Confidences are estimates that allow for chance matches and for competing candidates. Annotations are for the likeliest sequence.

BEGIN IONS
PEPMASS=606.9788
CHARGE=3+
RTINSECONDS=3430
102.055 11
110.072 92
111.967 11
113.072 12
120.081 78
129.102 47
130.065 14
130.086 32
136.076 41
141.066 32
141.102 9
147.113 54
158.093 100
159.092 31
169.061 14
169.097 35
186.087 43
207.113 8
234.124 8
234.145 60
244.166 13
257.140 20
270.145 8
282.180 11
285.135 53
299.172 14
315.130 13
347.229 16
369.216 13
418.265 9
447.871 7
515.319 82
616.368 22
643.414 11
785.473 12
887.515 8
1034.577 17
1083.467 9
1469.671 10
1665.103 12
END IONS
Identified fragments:
158.093 a2
110.072 imm(H)
515.319 y5
120.081 imm(F)
234.145 y2
147.113 y1
285.135 internal FH
129.102 y1-H2O
186.087 b2
169.097 internal PA
130.086 y1-NH3
159.092 imm(W)
616.368 y6
257.140 internal FH-CO
347.229 y3
169.061 b2-NH3
369.216 internal GITP
315.130 b3
102.055 imm(E)
282.180 internal PAL
141.102 internal PA-CO
418.265 y4
270.145 internal TPA
887.515 y9
Best match: NAEWFHFTGITPALSK
ID confidence: 0.99
PTMs: none
Monoisotopic mass: 1817.9101 Da
Matched intensity: 79%
Source protein: 2-dehydro-3-deoxy-phosphogluconate aldolase (TPE_0516, S5ZKA0)
Neutral mass: 1817.915 Da
Order taken from the database: N1-A2, W4-F7, T8-I10

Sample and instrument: Conditions of this sample: organism: Treponema pedis; material: cell pellet. Proteolytic enzyme: trypsin. Mass spectrometer used: Q Exactive.